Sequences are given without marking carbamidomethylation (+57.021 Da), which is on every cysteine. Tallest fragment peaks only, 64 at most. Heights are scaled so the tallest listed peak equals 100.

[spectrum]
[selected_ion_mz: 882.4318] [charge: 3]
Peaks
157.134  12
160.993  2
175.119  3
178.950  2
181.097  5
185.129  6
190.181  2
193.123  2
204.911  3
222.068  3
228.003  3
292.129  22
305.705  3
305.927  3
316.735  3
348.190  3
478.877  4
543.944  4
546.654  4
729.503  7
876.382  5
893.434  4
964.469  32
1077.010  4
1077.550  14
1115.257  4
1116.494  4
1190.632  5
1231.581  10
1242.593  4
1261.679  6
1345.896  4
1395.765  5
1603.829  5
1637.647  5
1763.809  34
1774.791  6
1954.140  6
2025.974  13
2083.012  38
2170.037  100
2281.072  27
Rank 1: AIYQSGPSEGEQHALIASAASDSTVR (very likely)
Modified residues: none
Molecular formula: C111H177N33O42
Theoretical neutral mass: 2644.2729 Da
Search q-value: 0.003
Termini: one end was not made by the enzyme
Order not shown by the fragments: A1-I2, P7-H13, S18-V25
Assignments: y1 175.119, y9 893.434, y10 964.469, y11 1077.550, y12 1190.632, y13 1261.679, y20 2025.974, y21 2083.012, y22 2170.037, b2 185.129, b3 348.190, y22-NH3^2+ 1077.010, y23-NH3 2281.072, a2 157.134, int(YQ) 292.129

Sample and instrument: Origin (species): Mus musculus. The study identifies RNA sequence elements in mouse 3′ UTRs that direct transcripts to neurites, using a massively parallel reporter assay in neuronal cell lines. Proteins binding the identified localization elements were found by pull-down with desthiobiotinylated RNA probes from lysates of differentiated CAD or N2a cells, followed by LC-MS/MS. Peptides were generated by digestion with trypsin. Spectra were acquired on Q Exactive HF. Fragment peaks have been charge-reduced to 1+ wherever their charge could be determined.